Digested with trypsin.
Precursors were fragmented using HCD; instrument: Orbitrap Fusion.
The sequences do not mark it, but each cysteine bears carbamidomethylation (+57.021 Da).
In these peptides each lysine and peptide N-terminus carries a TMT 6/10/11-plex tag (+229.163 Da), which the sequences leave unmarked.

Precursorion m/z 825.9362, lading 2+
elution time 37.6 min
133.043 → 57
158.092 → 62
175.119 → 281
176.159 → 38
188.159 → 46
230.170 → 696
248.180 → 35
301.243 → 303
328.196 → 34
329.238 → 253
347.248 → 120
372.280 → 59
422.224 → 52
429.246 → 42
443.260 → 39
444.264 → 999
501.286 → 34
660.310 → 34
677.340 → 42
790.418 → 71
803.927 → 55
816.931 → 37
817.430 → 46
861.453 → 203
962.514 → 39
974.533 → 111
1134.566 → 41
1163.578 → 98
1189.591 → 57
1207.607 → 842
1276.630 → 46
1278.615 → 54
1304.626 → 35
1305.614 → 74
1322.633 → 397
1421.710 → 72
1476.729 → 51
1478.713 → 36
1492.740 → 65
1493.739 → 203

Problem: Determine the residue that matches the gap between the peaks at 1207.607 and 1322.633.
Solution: For a gap of 115.026, the match is asparagine (N) with deamidation, with residue mass 115.027.

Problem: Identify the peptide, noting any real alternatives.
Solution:
* VN[Deamidated]GSTTAICATGLR (99%)

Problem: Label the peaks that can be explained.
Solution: {"immonium C(cam)": 133.04, "y1-NH3": 158.09, "y1": 175.12, "tag ion": 230.17, "a1": 301.24, "y3-NH3": 328.20, "b1": 329.24, "y8-H2O^2": 422.22, "y4-NH3": 429.25, "b2": 444.26, "b3": 501.29, "y6-NH3": 660.31, "y6": 677.34, "b6": 790.42, "precursor-H2O^2": 816.93, "precursor-NH3^2": 817.43, "b7": 861.45, "y9": 962.51, "b8": 974.53, "b9": 1134.57, "y12-H2O": 1189.59, "y12": 1207.61, "y13-H2O": 1304.63, "y13-NH3": 1305.61, "y13": 1322.63}

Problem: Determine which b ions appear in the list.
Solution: b1, b2, b3, b6, b7, b8 and b9.

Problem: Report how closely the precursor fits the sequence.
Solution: The calculated m/z is 825.9378, so the error is -1.9 ppm.

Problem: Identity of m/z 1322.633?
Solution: Ion: y13. m/z: 1322.633. Corresponds to the last 13 residues (NGSTTAICATGLR), charge 1+.